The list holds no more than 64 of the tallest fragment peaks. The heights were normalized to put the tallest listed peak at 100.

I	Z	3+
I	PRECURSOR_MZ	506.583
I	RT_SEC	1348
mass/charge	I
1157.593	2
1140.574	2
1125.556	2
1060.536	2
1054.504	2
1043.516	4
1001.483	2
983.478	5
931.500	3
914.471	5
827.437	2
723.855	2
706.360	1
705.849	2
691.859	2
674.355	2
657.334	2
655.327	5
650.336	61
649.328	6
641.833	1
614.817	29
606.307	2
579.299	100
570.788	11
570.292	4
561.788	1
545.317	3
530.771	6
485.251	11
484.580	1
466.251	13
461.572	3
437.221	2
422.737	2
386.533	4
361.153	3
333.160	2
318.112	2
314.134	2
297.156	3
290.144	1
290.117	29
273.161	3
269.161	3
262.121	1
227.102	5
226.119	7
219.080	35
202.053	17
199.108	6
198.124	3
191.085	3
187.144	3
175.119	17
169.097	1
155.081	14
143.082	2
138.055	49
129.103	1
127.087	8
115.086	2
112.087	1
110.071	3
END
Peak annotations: 579.299: y10++, 650.336: y12++, 219.080: b2+, 614.817: y11++, 290.117: b3+, 175.119: y1+, 155.081: b2-CH4SO+, 466.251: y8++, 485.251: parent-CH4SO+++, 570.788: y10-NH3++, 226.119: b3-CH4SO+, 199.108: internal PE-CO, 530.771: y9++, 914.471: y8-NH3+, 227.102: internal PE, 1043.516: y9-NH3+, 570.292: y10-H2O++, 931.500: y8+, 273.161: y4++, 191.085: a2+, 297.156: b4-CH4SO+, 545.317: y4+, 361.153: b4+, 333.160: a4+, 1060.536: y9+, 115.086: internal AA-CO, 657.334: y5-NH3+, 606.307: y11-NH3++, 827.437: y7-NH3+, 422.737: y7++, 691.859: y13-CH4SO++, 723.855: y13++, 1157.593: y10+, 143.082: internal AA, 1140.574: y10-NH3+, 674.355: y5+, 314.134: internal PES, 169.097: internal AP, 262.121: a3+, 290.144: y2+, 112.087: R-NH3 immonium
First choice: AM(ox)AAPESGLEVRDR
Certainty: 99%
PTMs: oxidation on M2; Matched intensity: 76%; Bond coverage: 11 of 13; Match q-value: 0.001; Species: Homo sapiens; Observed mass: 1516.727 Da; Order taken from the database: G8-L9, V11-R12

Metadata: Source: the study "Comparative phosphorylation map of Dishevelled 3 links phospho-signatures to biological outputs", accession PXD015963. This sample is of Homo sapiens origin. The proteins had been digested by trypsin. The peptide ions were fragmented by HCD; the mass spectrometer was LTQ Orbitrap Elite.